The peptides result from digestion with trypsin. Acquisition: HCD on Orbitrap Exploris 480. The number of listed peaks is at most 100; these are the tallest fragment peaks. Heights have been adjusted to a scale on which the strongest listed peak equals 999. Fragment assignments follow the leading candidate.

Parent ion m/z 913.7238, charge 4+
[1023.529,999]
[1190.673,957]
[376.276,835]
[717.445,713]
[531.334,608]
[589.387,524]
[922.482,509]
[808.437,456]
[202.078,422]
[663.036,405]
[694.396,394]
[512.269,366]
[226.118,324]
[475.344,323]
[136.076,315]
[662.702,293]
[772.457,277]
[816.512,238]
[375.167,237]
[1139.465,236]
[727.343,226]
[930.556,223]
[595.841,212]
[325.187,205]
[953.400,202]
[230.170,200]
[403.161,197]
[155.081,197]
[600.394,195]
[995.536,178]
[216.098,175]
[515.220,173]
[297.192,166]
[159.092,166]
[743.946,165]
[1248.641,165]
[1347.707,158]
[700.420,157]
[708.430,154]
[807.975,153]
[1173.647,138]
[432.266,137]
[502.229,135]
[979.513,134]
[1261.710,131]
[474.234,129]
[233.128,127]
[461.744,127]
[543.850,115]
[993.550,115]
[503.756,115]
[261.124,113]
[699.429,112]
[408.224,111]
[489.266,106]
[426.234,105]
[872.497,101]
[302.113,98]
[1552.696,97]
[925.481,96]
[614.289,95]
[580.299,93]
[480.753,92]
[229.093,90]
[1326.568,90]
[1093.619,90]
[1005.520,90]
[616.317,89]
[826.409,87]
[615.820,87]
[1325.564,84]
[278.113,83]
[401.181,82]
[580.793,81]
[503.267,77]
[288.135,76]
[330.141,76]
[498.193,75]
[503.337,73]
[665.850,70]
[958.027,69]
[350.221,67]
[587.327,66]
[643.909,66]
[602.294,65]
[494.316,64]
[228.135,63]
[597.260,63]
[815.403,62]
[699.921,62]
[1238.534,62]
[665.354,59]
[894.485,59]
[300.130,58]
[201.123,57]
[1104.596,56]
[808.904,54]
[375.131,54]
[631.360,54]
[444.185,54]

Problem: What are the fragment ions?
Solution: {"1023.529": "b7", "1190.673": "y8", "376.276": "y1", "717.445": "y4", "531.334": "b3", "589.387": "y3", "922.482": "b6", "808.437": "b5", "694.396": "b4", "226.118": "internal PGA", "475.344": "y2", "136.076": "Y immonium", "816.512": "y5", "375.167": "internal PYN", "930.556": "y6", "595.841": "y8(2+)", "325.187": "internal PGAV", "230.170": "tag ion", "403.161": "internal TWD", "155.081": "internal PG", "995.536": "a7", "216.098": "internal NT", "159.092": "W immonium", "1248.641": "b10", "1347.707": "b11", "700.420": "y4-NH3", "1173.647": "y8-NH3", "432.266": "b2", "502.229": "internal VTWD", "1261.710": "y9", "474.234": "internal PYNV", "233.128": "internal PY-CO", "261.124": "internal PY", "426.234": "internal PGAVT", "302.113": "internal WD", "229.093": "internal NN", "1093.619": "y7", "1005.520": "b7-H2O", "278.113": "internal YN", "401.181": "internal WDV", "288.135": "internal TW", "330.141": "internal NNT", "503.337": "a3", "587.327": "y8-NH3(2+)", "602.294": "internal PYNVQ", "228.135": "internal VQ", "894.485": "a6", "300.130": "internal NNA", "201.123": "internal TV", "631.360": "y9(2+)", "444.185": "internal NTNN"}

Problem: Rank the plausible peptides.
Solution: (+229.16)-TTVYNNTPGAVTWDVVNTNNAPYNVQNVK(+229.16)
ID confidence: very strong, 99%
Not ruled out: -

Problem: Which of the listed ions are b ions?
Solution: b2, b3, b4, b5, b6, b7, b10 and b11.

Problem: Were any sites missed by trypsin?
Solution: Zero.

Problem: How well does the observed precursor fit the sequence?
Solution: Since the calculated m/z is 913.7256, the error works out to -2.0 ppm.

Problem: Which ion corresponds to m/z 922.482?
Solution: Ion: b6. m/z: 922.482. Corresponds to the first 6 residues (TTVYNN), charge 1+.